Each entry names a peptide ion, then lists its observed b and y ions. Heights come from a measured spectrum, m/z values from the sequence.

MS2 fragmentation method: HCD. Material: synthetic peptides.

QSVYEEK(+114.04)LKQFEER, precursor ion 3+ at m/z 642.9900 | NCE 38
175.119 [37] "y1+"
216.098 [12] "b2+"
304.162 [58] "y2+"
315.166 [12] "b3+"
418.717 [4] "y6++"
433.204 [18] "y3+"
475.259 [3] "y7++"
580.273 [55] "y4+"
596.328 [23] "y8++"
660.849 [14] "y9++"
708.331 [75] "y5+"
725.370 [16] "y10++"
806.902 [23] "y11++"
836.426 [100] "y6+"
856.436 [3] "y12++"
949.510 [69] "y7+"
1191.648 [15] "y8+"
1320.691 [12] "y9+"
1449.733 [5] "y10+"

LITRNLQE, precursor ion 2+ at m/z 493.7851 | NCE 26
148.060 [20] "y1+"
227.175 [27] "b2+"
276.119 [7] "y2+"
356.229 [4] "b6++"
420.259 [7] "b7++"
484.324 [3] "b4+"
598.367 [9] "b5+"
659.347 [5] "y5+"
711.451 [31] "b6+"
760.395 [100] "y6+"
839.510 [27] "b7+"
873.479 [11] "y7+"

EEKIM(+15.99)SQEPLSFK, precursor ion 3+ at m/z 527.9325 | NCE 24
147.113 [3] "y1+"
259.092 [1] "b2+"
294.181 [5] "y2+"
296.179 [34] "y5++"
381.213 [11] "y3+"
424.729 [1] "y7++"
431.702 [1] "b7++"
468.245 [3] "y8++"
494.297 [5] "y4+"
496.224 [1] "b8++"
541.763 [2] "y9++"
591.350 [100] "y5+"
647.307 [2] "b5+"
662.352 [20] "y11++"
720.393 [30] "y6+"
726.874 [2] "y12++"
848.451 [3] "y7+"
862.398 [2] "b7+"
935.483 [5] "y8+"

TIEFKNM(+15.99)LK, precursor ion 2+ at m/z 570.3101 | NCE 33
147.113 [22] "y1+"
215.139 [81] "b2+"
260.197 [7] "y2+"
325.189 [3] "y5++"
344.182 [22] "b3+"
398.723 [15] "y6++"
407.232 [13] "y3+"
463.244 [20] "y7++"
491.250 [3] "b4+"
519.786 [19] "y8++"
521.275 [39] "y4+"
619.345 [2] "b5+"
649.370 [31] "y5+"
796.439 [52] "y6+"
880.423 [4] "b7+"
925.481 [100] "y7+"
993.507 [1] "b8+"
1038.565 [2] "y8+"

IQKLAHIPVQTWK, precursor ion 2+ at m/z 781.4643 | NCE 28
147.113 [10] "y1+"
242.150 [32] "b2+"
333.192 [20] "y2+"
370.245 [12] "b3+"
434.240 [14] "y3+"
483.329 [23] "b4+"
554.366 [20] "b5+"
562.298 [5] "y4+"
564.848 [4] "b10++"
615.372 [9] "b11++"
660.893 [49] "y11++"
691.425 [23] "b6+"
708.411 [10] "b12++"
724.922 [15] "y12++"
758.420 [100] "y6+"
804.509 [60] "b7+"
871.504 [26] "y7+"
1000.630 [7] "b9+"
1008.562 [41] "y8+"
1079.600 [42] "y9+"
1128.689 [10] "b10+"
1192.684 [29] "y10+"
1229.736 [7] "b11+"
1320.779 [17] "y11+"

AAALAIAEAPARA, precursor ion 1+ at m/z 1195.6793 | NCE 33
214.119 [12] "b3+"
246.156 [4] "y2+"
327.203 [29] "b4+"
398.240 [66] "b5+"
414.246 [33] "y4+"
485.283 [93] "y5+"
511.324 [20] "b6+"
582.361 [18] "b7+"
614.326 [7] "y6+"
711.404 [16] "b8+"
782.441 [8] "b9+"
1106.632 [12] "b12+"
1124.642 [100] "y12+"

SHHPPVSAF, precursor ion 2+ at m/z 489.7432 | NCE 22
166.086 [60] "y1+"
225.098 [9] "b2+"
237.123 [27] "y2+"
278.635 [3] "b5++"
324.155 [14] "y3+"
328.169 [13] "b6++"
362.157 [40] "b3+"
371.685 [24] "b7++"
407.204 [100] "b8++"
423.224 [3] "y4+"
446.227 [2] "y8++"
459.210 [4] "b4+"
520.277 [4] "y5+"
617.329 [35] "y6+"
655.331 [35] "b6+"
742.363 [20] "b7+"
754.388 [8] "y7+"
813.400 [48] "b8+"

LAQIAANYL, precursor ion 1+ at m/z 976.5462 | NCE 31
185.128 [30] "b2+"
295.165 [12] "y2+"
313.187 [100] "b3+"
426.271 [19] "b4+"
497.308 [15] "b5+"
568.345 [14] "b6+"
664.366 [6] "y6+"
682.388 [5] "b7+"
845.452 [9] "b8+"

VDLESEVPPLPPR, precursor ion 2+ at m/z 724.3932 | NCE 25
175.119 [2] "y1+"
215.103 [3] "b2+"
328.187 [6] "b3+"
338.711 [3] "y6++"
369.224 [41] "y3+"
457.229 [5] "b4+"
544.261 [3] "b5+"
579.361 [3] "y5+"
673.304 [20] "b6+"
676.414 [100] "y6+"
772.372 [24] "b7+"
775.482 [14] "y7+"
904.525 [7] "y8+"
991.557 [20] "y9+"
1079.562 [11] "b10+"
1120.600 [7] "y10+"
1233.684 [1] "y11+"

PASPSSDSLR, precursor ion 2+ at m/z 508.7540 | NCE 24
169.097 [51] "b2+"
175.119 [2] "y1+"
256.129 [78] "b3+"
375.235 [9] "y3+"
381.193 [18] "y7++"
424.709 [49] "y8++"
440.214 [2] "b5+"
490.262 [3] "y4+"
577.294 [7] "y5+"
642.273 [4] "b7+"
664.326 [9] "y6+"
761.379 [100] "y7+"
848.411 [79] "y8+"
919.448 [27] "y9+"

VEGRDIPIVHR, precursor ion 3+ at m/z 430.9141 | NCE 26
156.593 [2] "y2++"
175.119 [20] "y1+"
206.127 [8] "y3++"
229.118 [10] "b2+"
279.138 [16] "b5++"
311.195 [79] "y5++"
312.178 [29] "y2+"
335.680 [12] "b6++"
367.737 [5] "y6++"
384.206 [45] "b7++"
411.246 [100] "y3+"
440.748 [9] "b8++"
442.241 [6] "b4+"
490.282 [3] "b9++"
524.330 [41] "y4+"
531.812 [68] "y9++"
557.268 [39] "b5+"
596.333 [94] "y10++"
621.383 [58] "y5+"
670.352 [89] "b6+"
880.489 [16] "b8+"
979.557 [3] "b9+"

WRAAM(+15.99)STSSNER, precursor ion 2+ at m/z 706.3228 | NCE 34
175.119 [100] "y1+"
304.162 [9] "y2+"
343.188 [44] "b2+"
414.225 [8] "b3+"
418.204 [7] "y3+"
485.262 [8] "b4+"
505.237 [14] "y4+"
592.269 [22] "y5+"
613.283 [4] "y11++"
619.267 [6] "b11++"
632.297 [9] "b5+"
693.316 [35] "y6+"
719.329 [5] "b6+"
780.348 [33] "y7+"
820.377 [8] "b7+"
907.409 [8] "b8+"
927.384 [10] "y8+"
994.441 [7] "b9+"
998.421 [10] "y9+"
1069.458 [31] "y10+"
1108.484 [8] "b10+"
1237.527 [18] "b11+"

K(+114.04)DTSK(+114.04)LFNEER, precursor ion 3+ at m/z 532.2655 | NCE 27
175.119 [6] "y1+"
274.127 [1] "y4++"
304.162 [13] "y2+"
347.661 [10] "y5++"
358.172 [10] "b2+"
394.698 [6] "b5++"
404.203 [4] "y6++"
433.204 [17] "y3+"
451.241 [13] "b6++"
459.220 [7] "b3+"
524.775 [8] "b7++"
525.272 [13] "y7++"
546.252 [7] "b4+"
547.247 [78] "y4+"
568.788 [3] "y8++"
581.796 [2] "b8++"
619.312 [6] "y9++"
646.318 [1] "b9++"
676.826 [3] "y10++"
694.315 [100] "y5+"
788.390 [15] "b5+"
807.400 [30] "y6+"
901.474 [9] "b6+"
1048.542 [1] "b7+"
1049.537 [1] "y7+"

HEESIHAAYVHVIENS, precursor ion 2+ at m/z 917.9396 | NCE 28
220.093 [7] "y2+"
267.109 [30] "b2+"
396.151 [7] "b3+"
462.219 [6] "y4+"
483.183 [9] "b4+"
519.736 [7] "b9++"
569.270 [13] "b10++"
596.267 [11] "b5+"
637.799 [98] "b11++"
687.333 [100] "b12++"
698.347 [22] "y6+"
733.326 [15] "b6+"
743.875 [43] "b13++"
784.889 [4] "y14++"
797.415 [5] "y7+"
804.363 [12] "b7+"
808.397 [37] "b14++"
849.410 [5] "y15++"
865.418 [29] "b15++"
875.401 [7] "b8+"
960.479 [7] "y8+"
1031.516 [9] "y9+"
1038.464 [12] "b9+"
1102.553 [5] "y10+"
1137.532 [33] "b10+"
1239.612 [11] "y11+"
1274.591 [8] "b11+"
1373.660 [7] "b12+"